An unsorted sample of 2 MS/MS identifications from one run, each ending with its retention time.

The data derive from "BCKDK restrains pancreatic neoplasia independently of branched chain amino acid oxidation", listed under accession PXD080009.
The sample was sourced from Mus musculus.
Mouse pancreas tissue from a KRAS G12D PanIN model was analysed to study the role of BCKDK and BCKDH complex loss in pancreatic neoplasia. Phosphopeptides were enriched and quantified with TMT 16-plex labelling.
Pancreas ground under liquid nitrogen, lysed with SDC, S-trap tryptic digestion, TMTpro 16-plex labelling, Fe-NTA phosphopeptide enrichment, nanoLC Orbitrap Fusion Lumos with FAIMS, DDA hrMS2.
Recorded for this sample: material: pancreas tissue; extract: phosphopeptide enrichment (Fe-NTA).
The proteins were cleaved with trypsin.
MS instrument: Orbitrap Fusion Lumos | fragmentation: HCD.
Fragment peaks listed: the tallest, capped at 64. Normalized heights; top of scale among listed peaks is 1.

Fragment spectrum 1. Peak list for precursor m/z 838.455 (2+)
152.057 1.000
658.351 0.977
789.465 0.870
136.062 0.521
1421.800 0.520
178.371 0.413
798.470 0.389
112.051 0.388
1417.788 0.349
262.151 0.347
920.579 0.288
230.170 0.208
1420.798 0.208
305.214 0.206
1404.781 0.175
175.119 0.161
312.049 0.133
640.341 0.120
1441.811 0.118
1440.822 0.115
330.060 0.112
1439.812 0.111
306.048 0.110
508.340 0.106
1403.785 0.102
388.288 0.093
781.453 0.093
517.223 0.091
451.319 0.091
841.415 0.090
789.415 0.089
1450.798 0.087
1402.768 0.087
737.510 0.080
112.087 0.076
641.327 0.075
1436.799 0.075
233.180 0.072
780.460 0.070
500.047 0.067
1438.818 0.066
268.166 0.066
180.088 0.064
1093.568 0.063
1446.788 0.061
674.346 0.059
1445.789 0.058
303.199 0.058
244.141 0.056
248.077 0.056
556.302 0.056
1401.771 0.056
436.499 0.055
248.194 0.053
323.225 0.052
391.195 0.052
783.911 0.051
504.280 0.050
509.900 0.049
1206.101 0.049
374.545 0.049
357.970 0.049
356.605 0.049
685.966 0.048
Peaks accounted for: 112.087 -> Imm-R-NH3, 175.119 -> y1, 244.141 -> y2-H2O, 262.151 -> y2, 268.166 -> internal PGL, 305.214 -> intact tag, 391.195 -> y3, 504.280 -> y4, 640.341 -> y6-H2O, 641.327 -> y6-NH3, 658.351 -> y6, 737.510 -> b1, 789.465 -> parent-H3PO4 2+, 841.415 -> y9-H3PO4, 920.579 -> b4-H3PO4
Leading candidate: [TMTpro]-K[TMTpro]GGS[Phospho]PGLESR
Match probability: 99%
Also possible: none found
RT (min): 49.3

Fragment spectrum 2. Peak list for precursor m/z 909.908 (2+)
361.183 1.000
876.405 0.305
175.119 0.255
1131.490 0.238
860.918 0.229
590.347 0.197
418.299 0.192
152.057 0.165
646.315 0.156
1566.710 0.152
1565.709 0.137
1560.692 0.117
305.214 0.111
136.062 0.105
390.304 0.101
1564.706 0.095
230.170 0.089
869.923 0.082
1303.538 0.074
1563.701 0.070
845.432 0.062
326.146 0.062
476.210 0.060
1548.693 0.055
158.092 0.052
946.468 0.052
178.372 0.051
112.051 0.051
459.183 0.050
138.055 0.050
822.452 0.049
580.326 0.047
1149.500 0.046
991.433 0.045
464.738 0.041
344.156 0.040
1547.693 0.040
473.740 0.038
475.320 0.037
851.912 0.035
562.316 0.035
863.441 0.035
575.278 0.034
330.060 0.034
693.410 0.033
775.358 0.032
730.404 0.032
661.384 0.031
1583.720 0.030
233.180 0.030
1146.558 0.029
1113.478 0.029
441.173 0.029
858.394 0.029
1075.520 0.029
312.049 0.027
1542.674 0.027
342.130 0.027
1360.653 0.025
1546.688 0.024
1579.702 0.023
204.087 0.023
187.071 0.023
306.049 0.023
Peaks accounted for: 158.092 -> y1-NH3, 175.119 -> y1, 187.071 -> internal DA, 305.214 -> intact tag, 344.156 -> y3-NH3, 361.183 -> y3, 390.304 -> a1, 418.299 -> b1, 459.183 -> y4-NH3, 475.320 -> b2, 476.210 -> y4, 575.278 -> y5, 590.347 -> b3, 646.315 -> y6, 661.384 -> b4, 730.404 -> b5-H3PO4, 775.358 -> y7, 845.432 -> b6-H3PO4, 858.394 -> y8-H2O, 860.918 -> parent-H3PO4 2+, 876.405 -> y8, 991.433 -> y9, 1075.520 -> b8-H3PO4, 1131.490 -> y11-H3PO4, 1146.558 -> b9-H3PO4, 1303.538 -> y13-H3PO4, 1360.653 -> b11-H3PO4
Leading candidate: [TMTpro]-LGDAS[Phospho]DTEAVDGER
Match probability: 99%
Also possible: none found
RT (min): 72.6